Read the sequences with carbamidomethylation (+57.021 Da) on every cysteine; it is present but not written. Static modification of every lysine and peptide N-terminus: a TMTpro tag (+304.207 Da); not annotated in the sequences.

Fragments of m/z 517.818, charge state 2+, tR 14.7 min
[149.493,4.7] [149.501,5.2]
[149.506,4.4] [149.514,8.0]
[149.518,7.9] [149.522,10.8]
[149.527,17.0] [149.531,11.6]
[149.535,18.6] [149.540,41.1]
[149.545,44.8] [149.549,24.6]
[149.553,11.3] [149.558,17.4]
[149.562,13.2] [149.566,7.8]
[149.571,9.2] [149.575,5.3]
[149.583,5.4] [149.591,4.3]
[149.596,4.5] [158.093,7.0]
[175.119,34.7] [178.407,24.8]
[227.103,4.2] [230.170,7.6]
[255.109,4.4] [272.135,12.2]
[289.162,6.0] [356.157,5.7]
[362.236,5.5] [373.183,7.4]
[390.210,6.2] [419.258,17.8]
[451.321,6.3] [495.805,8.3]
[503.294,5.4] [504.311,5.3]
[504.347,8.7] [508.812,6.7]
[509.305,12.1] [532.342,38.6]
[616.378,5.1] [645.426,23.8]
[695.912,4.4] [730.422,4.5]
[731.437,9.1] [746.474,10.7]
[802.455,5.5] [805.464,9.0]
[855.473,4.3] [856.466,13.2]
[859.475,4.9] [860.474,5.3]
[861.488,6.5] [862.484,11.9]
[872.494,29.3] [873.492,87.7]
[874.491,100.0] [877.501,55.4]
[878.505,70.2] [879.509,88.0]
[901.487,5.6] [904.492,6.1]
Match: NILTGGR
How sure: very likely
Chemical formula: C38[13C]7H80N12[15N]2O13; Bonds covered: 5 of 6; Protein match: Isoform 2 of Ras-related protein Rab-11B (RAB11B, Q15907-2); Location: 167-173; Organism: Homo sapiens; Stretches of unproven order: none
Fragment ions: 175.119 y1+; 289.162 y3+; 390.210 y4+; 503.294 y5+; 616.378 y6+; 419.258 b1+; 532.342 b2+; 645.426 b3+; 746.474 b4+; 158.093 y1-NH3+; 272.135 y3-NH3+; 373.183 y4-NH3+; 504.347 a2+; 508.812 precursor-H2O++; 509.305 precursor-NH3++

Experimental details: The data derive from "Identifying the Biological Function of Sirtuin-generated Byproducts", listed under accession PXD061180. This one is from Homo sapiens. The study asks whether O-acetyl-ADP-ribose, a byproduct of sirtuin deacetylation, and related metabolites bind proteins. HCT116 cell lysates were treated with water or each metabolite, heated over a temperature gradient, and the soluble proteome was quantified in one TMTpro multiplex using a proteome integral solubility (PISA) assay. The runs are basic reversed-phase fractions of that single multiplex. The sample: strain: HCT116; material: cell lysate; extract: soluble fraction after 48-58 °C heat gradient; multiplexed treatments: water control, O-acetyl-ADP-ribose, ADP-ribose, nicotinamide, NAD, AMP (1 mM each). Protease for the digest: trypsin. Which instrument and fragmentation? Orbitrap Fusion Lumos and HCD.